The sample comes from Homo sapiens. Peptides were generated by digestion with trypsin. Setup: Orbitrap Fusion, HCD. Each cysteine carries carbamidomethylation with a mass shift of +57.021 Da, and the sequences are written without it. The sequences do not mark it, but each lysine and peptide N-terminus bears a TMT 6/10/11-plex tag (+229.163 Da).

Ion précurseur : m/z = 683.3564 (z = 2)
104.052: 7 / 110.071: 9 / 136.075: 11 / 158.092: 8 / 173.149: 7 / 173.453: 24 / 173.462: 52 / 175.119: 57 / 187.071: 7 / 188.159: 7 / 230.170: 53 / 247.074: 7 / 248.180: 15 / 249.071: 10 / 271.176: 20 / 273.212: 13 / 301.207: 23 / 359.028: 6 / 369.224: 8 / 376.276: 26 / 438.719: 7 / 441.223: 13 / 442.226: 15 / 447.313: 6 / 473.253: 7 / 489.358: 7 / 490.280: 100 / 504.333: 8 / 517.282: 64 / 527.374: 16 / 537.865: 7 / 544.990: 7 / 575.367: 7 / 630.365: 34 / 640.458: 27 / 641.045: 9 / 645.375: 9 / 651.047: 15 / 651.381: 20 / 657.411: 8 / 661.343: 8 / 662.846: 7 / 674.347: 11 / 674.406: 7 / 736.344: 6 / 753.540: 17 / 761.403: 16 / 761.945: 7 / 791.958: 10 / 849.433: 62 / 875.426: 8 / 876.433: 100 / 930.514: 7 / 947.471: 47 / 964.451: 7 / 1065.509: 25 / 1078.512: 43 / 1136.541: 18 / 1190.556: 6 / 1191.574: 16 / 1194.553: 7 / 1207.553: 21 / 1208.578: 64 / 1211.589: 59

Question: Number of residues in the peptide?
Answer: The peptide has 10 residues.

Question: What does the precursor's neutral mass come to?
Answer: Evaluating 2 × (m/z − 1.00728) gives 1364.698 Da.

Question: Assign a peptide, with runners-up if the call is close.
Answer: {"ATDIMDAMLR": "99%"}

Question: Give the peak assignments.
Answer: 104.052 (imm(M)), 158.092 (y1-NH3), 175.119 (y1), 187.071 (int. DA), 230.170 (intact tag), 247.074 (int. MD), 271.176 (y2-NH3), 273.212 (a1), 301.207 (b1), 473.253 (y4-NH3), 490.280 (y4), 517.282 (b3), 630.365 (b4), 674.347 (precursor-H2O++), 736.344 (y6), 761.403 (b5), 849.433 (y7), 876.433 (b6), 947.471 (b7), 964.451 (y8), 1065.509 (y9), 1078.512 (b8)

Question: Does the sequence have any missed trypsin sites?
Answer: No, none.

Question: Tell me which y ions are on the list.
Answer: y1, y4, y6, y7, y8 and y9.

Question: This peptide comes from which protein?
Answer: A-kinase anchor protein 3 (AKAP3, O75969), residues 370 to 379.

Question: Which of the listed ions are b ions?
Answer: b1, b3, b4, b5, b6, b7 and b8.